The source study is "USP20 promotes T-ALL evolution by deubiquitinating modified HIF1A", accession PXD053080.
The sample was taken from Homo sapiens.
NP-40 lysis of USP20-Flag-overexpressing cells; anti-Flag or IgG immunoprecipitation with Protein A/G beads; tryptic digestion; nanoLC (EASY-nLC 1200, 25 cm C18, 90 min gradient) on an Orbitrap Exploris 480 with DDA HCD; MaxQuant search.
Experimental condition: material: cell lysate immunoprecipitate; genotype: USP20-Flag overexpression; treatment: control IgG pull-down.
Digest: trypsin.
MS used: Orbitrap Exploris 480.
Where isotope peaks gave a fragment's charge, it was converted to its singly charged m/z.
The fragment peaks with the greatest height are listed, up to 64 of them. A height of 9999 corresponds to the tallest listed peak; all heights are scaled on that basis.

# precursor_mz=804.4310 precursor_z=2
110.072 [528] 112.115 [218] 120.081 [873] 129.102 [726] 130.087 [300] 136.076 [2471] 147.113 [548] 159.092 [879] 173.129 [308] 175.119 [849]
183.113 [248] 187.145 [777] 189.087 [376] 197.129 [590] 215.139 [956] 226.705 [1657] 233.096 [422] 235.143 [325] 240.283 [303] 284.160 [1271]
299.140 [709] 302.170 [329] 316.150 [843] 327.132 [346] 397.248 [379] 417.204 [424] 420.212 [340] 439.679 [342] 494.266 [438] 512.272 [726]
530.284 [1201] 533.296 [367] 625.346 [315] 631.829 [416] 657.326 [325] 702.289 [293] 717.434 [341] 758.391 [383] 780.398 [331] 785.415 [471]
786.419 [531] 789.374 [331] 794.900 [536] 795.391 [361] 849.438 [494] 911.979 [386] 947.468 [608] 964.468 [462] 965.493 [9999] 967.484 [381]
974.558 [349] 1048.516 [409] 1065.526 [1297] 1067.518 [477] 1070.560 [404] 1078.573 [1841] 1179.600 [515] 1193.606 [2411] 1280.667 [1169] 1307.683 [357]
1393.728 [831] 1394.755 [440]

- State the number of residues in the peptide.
  The peptide is 15 residues long.

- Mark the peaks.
  965.49	y9
136.08	Y immonium
1193.61	y11
1078.57	y10
284.16	b3-18
530.28	b5
215.14	b2
316.15	int(SLD)
1393.73	y13
187.15	a2
129.10	y1-18
512.27	b5-18
947.47	y9-18
197.13	b2-18
147.11	y1
397.25	b4-18
189.09	int(TS)
533.30	y5
420.21	y4
302.17	b3
625.35	b6-18
130.09	y1-17

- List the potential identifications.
  LTSLDIPATYLTGDK (0.99)

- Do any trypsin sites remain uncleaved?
  No.

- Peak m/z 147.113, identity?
  At m/z 147.113: y1, corresponding to the last residue (K), charge 1+.

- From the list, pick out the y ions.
  y1, y4, y5, y9, y10, y11 and y13.